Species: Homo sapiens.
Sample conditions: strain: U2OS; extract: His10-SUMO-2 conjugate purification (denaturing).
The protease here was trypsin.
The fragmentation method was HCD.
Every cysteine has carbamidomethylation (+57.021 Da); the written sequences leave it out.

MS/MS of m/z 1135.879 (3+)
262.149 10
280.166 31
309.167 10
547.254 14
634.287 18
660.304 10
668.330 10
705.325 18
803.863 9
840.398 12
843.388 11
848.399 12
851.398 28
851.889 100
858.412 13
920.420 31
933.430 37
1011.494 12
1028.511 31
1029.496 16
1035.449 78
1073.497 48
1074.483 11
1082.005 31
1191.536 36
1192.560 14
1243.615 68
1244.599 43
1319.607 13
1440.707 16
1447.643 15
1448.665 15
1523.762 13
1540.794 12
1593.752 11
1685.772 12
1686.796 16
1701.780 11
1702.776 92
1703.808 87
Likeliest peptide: GIPGFGNTGNISGAPVTYPSAGAQGVN(deam)NTASGNNSR - fairly high, 90%
Molecular formula: C142H221N45O53; Matched intensity: 76%; Backbone bonds with an ion: 13 of 35; Protein: ATP-dependent RNA helicase DDX42 (DDX42, Q86XP3); Position in protein: 762-797; Protein's organism: Homo sapiens; Neutral mass: 3404.615 Da
Matched peaks: 262.15 -> y2, 547.25 -> y5, 634.29 -> y6, 660.30 -> y13 2+, 705.33 -> y7, 843.39 -> y18-NH3 2+, 851.89 -> y18 2+, 920.42 -> y9, 933.43 -> y19 2+, 1011.49 -> b11-NH3, 1028.51 -> b11, 1035.45 -> y10, 1073.50 -> y22-NH3 2+, 1082.01 -> y22 2+, 1191.54 -> y12, 1243.62 -> b14, 1319.61 -> y13, 1447.64 -> y15, 1523.76 -> b17-NH3, 1540.79 -> b17, 1685.77 -> y18-NH3, 1686.80 -> b18-NH3, 1702.78 -> y18, 1703.81 -> b18